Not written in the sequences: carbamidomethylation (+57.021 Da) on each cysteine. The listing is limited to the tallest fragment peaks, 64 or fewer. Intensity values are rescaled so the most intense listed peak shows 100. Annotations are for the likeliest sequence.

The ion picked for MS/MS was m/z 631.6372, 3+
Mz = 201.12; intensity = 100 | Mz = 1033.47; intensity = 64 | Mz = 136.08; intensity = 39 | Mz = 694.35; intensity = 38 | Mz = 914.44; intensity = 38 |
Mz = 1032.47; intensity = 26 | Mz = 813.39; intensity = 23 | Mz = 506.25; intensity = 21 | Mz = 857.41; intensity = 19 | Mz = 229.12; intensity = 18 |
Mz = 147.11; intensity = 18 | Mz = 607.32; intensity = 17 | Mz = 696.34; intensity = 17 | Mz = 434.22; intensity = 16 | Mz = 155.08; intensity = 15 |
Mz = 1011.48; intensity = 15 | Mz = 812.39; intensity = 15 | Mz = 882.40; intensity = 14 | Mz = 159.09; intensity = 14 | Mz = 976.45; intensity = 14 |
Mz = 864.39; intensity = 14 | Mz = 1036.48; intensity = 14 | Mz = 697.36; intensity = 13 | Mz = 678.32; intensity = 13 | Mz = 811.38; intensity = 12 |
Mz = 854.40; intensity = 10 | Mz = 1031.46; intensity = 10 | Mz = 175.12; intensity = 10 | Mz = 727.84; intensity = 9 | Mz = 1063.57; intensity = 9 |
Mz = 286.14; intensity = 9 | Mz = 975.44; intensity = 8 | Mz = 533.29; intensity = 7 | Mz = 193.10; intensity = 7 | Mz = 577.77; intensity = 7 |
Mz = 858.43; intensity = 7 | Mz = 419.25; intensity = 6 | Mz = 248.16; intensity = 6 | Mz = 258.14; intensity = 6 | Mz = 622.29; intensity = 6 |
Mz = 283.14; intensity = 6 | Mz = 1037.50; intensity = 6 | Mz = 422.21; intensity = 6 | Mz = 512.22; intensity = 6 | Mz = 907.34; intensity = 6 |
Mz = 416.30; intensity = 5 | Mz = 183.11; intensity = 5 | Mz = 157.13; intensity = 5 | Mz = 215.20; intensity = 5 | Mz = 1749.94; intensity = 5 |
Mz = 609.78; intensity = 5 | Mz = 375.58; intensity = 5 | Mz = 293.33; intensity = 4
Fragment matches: 136.08: immonium Y, 159.09: immonium W, 175.12: y1, 419.25: y3, 506.25: y9^2, 607.32: y5, 678.32: b7-H2O, 694.35: y6, 696.34: b7, 857.41: y7, 864.39: b8-H2O, 882.40: b8, 914.44: y8, 1011.48: y9, 1036.48: b10
Proposed peptide: IVSHDGSWPGYSTSMIR (98%)
Mods: none
Formula: C83H125N23O26S
Monoisotopic mass: 1891.8887 Da
Precursor error: +0.6 ppm
Explained intensity: 37%
Bonds covered: 8 of 16
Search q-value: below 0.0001
Protein: PbpE (BATR1942_00405, A0ABN3ZA57)
Location: 300-316
Organism: Bacillus atrophaeus
Observed mass: 1891.890 Da
Likely co-fragmented peptide: DLGYDYVSAEK/2 at m/z 630.29, with 147.11: y1, 229.12: b2, 286.14: b3, 434.22: y4, 533.29: y5, 811.38: y7, 1031.46: y9

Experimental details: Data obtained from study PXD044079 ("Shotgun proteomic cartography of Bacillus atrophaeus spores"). The sample under study is from Bacillus atrophaeus ATCC 9372. Conditions of this sample: strain: ATCC 9372; material: spores; extract: SDS-PAGE single band, trypsin digest. Digest: trypsin. Spectrometer: Q Exactive HF.